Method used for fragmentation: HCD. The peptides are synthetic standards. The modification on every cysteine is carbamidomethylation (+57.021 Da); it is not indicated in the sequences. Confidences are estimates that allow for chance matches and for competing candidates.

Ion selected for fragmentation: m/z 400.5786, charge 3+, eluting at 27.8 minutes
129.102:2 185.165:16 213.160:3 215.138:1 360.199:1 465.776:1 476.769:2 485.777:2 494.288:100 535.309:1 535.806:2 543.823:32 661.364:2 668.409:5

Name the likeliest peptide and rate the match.
* LVGLRSTLQGR: 99%

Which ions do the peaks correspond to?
[(360.199, "y3"), (661.364, "y6"), (465.776, "y8 2+"), (494.288, "y9 2+"), (543.823, "y10 2+"), (213.160, "b2"), (485.777, "y9-NH3 2+"), (535.309, "y10-NH3 2+"), (185.165, "a2"), (215.138, "internal-TL")]